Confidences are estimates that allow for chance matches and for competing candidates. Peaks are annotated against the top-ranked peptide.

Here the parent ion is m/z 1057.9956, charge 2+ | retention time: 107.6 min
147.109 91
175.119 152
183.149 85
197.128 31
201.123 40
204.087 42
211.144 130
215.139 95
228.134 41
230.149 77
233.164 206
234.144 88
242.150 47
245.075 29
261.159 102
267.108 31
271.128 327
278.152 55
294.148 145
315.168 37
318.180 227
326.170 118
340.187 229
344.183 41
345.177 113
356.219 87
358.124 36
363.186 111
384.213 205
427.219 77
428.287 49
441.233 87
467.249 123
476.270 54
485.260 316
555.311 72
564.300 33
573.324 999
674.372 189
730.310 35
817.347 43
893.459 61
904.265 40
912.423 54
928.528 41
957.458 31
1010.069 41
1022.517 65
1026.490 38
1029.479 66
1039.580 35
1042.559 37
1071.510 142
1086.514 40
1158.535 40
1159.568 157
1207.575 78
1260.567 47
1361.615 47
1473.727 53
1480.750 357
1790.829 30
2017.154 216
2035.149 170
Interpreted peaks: y2 (294.15) | y9 (1086.51) | b2 (261.16) | b3 (318.18) | b10 (1029.48) | y2-CH4SO (230.15) | y9-CH4SO (1022.52) | y10-CH4SO (1159.57) | y14-CH4SO (1473.73) | y17-CH4SO (1790.83) | a2 (233.16)
Peptide candidates:
#1 FLGMESAGVHETTFNSIM[Oxidation]K (70%)
#2 something unlisted (30%)
Neutral mass: 2113.977 Da

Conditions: Sampled organism(s): Schistosoma mansoni. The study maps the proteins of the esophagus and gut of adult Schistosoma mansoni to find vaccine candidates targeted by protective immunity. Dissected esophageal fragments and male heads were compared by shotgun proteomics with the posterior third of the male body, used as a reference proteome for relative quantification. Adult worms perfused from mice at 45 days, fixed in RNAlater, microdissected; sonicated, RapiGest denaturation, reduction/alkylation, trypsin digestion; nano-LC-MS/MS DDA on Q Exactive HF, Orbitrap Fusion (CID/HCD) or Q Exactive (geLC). Sample details: material: male posterior third (back end); time: adult, 45 days after mouse infection; sex: male. Proteolysis: trypsin.